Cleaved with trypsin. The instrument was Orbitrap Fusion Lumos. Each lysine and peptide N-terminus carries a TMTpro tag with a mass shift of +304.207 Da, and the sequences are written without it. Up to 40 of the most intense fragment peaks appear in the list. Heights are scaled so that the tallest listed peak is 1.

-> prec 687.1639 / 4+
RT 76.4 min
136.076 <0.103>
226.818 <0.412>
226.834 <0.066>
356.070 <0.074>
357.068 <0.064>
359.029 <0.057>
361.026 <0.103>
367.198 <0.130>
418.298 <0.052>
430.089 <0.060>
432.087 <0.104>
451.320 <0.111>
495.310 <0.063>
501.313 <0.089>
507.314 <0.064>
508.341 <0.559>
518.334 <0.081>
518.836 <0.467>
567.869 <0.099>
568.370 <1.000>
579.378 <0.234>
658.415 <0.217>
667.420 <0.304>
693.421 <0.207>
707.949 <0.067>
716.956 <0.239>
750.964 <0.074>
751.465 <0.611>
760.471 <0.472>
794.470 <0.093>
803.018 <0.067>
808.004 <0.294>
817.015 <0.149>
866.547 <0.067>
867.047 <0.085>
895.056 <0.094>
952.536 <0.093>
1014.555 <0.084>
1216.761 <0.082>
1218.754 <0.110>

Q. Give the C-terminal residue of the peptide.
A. K, that is, lysine.

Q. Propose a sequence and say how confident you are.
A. {"IKADVPTVSLVGYTNAGK": "99%"}

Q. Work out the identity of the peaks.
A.
  451.320 y1
  508.341 y2
  579.378 y3
  693.421 y4
  794.470 y5
  1014.555 y7
  418.298 b1
  518.836 b4^2+
  568.370 b5^2+
  667.420 b7^2+
  716.956 b8^2+
  760.471 b9^2+
  817.015 b10^2+
  866.547 b11^2+
  895.056 b12^2+
  658.415 b7-H2O^2+
  707.949 b8-H2O^2+
  751.465 b9-H2O^2+
  808.004 b10-H2O^2+
  136.076 immonium Y
  867.047 b11^2+ M+1

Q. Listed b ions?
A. b1, b4, b5, b7, b8, b9, b10, b11 and b12.

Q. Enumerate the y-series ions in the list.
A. y1, y2, y3, y4, y5 and y7.